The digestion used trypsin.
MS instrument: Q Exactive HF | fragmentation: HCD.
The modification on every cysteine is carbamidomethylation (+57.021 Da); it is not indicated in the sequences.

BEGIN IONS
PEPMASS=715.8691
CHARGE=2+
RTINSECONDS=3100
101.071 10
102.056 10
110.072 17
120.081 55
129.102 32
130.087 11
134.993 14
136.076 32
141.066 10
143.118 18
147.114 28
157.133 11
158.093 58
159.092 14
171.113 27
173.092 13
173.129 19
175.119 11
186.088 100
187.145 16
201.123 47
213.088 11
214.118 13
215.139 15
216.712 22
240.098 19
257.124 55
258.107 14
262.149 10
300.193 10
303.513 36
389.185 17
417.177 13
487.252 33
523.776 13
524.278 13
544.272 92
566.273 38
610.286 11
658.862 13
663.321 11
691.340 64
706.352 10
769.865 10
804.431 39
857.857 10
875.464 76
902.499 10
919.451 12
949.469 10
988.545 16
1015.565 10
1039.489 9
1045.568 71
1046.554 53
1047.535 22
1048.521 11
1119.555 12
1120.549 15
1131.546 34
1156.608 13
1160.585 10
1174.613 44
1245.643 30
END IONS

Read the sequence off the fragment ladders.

The precursor is at m/z 715.8691, its charge is 2+, and its neutral mass is 1429.724 Da.

y ladder, read from the C-terminal end, beginning with water plus a proton (19.018):
y1 147.114: +128.096 = K
y? 487.252: +340.138 = a gap, not read here
y? 544.272: +57.020 = G
y? 691.340: +147.068 = F
y? 804.431: +113.091 = L/I
y? 875.464: +71.033 = A
y? 988.545: +113.081 = L/I
y? 1045.568: +57.023 = G
y? 1174.613: +129.045 = E
y? 1245.643: +71.030 = A
What remains between the final y ion and the whole peptide (MH+)? 185.09 = a mass that would fit A + N, or G + Q

b ladder, read from the N-terminal end, beginning with a proton (1.007):
b2 186.088: +185.081 = a mass that would fit A + N, or G + Q
b3 257.124: +71.036 = A

What the steps support is [gap 185.081]AEGLALFG[gap 340.138]K; they leave the rest open. Each L may be isoleucine.

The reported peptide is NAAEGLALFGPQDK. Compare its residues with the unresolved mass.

NA weighs 185.080, for the gap of 185.081.
PQD weighs 340.138, for the gap of 340.138.
Total: 1429.720 Da calculated, 1429.724 Da from the precursor.

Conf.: very strong, 99%
Labelled peaks: 101.071 immonium Q, 102.056 immonium E, 120.081 immonium F, 129.102 y1-18, 130.087 y1-17, 143.118 internal-GL-28, 147.114 y1, 158.093 a2, 171.113 internal-GL, 186.088 b2, 240.098 b3-17, 257.124 b3, 258.107 internal-AEG, 487.252 y4, 544.272 y5, 610.286 b7-17, 691.340 y6, 804.431 y7, 875.464 y8, 988.545 y9, 1045.568 y10, 1156.608 y11-18, 1174.613 y11, 1245.643 y12